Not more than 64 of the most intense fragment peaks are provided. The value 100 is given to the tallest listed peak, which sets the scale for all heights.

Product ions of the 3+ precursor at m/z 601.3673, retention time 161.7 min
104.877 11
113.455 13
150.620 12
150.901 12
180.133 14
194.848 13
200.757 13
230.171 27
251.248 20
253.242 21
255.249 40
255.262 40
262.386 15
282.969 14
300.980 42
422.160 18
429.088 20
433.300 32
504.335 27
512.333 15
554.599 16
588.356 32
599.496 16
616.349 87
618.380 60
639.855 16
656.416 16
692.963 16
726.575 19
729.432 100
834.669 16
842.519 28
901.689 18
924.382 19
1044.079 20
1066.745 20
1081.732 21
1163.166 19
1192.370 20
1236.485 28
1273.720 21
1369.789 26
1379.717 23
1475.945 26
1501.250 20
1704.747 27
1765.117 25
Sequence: [TMT6plex]-SLGELIQTLNAGK[TMT6plex] (98%)
Modified residues: a TMT 6/10/11-plex tag on the N-terminus and a TMT 6/10/11-plex tag on K13
Formula: C74[13C]8H142N18[15N]2O24
Intensity explained: 36%
Cleavages seen: 6 of 12
Observed mass: 1801.080 Da
Fragment ions:
230.171,whole tag
433.300,y2
504.335,y3
588.356,a4
616.349,b4
618.380,y4
729.432,b5
842.519,b6
1369.789,b11

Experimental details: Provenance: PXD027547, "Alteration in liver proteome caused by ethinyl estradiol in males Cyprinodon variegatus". The material is from Cyprinodon variegatus. Conditions of this sample: run type: fraction series; material: liver; sex: male; TMT mix: 5 ethinyl estradiol 100 ng/L pools and 5 solvent control (DMSO) pools; time: 7 days exposure. The digestion used trypsin. The instrument in this experiment was LTQ Orbitrap Elite.